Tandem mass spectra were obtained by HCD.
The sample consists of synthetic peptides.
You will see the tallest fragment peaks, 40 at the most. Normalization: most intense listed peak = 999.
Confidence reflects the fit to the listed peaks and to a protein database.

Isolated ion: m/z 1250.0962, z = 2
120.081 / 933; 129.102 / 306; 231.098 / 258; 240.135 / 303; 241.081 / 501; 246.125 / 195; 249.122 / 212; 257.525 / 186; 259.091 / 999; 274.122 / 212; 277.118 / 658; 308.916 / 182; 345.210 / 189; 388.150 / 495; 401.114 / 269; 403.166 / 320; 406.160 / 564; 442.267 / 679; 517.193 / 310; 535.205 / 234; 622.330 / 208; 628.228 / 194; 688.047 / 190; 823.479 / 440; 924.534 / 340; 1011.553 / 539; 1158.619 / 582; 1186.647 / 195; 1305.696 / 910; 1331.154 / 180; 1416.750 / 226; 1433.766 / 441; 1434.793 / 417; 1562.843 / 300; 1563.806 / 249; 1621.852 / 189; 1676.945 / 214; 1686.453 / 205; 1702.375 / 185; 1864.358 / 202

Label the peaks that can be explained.
y3 = 345.210, y4 = 442.267, y8 = 823.479, y9 = 924.534, y10 = 1011.553, y11 = 1158.619, y12 = 1305.696, y13 = 1433.766, y14 = 1562.843, b2 = 259.091, b3 = 406.160, b4 = 535.205, y1-H2O = 129.102, y13-NH3 = 1416.750, b2-H2O = 241.081, b3-H2O = 388.150, b4-H2O = 517.193, a2 = 231.098, C(+57.02)L-CO internal = 246.125, EF-CO internal = 249.122, C(+57.02)L internal = 274.122, EF internal = 277.118, EC(+57.02)L internal = 403.166, imm(F) = 120.081

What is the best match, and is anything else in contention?
EEFEEC(+57.02)LEKFFSTGPARPPTK
Certainty: high, 99%
Not ruled out: none in contention

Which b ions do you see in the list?
b2, b3 and b4.

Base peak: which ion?
The peak at m/z 259.091 comes from b2, that is, the first 2 residues (EE), charge 1+.

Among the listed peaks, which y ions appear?
y3, y4, y8, y9, y10, y11, y12, y13 and y14.

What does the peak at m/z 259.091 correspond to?
m/z 259.091 is assigned as b2, that is, the first 2 residues (EE), charge 1+.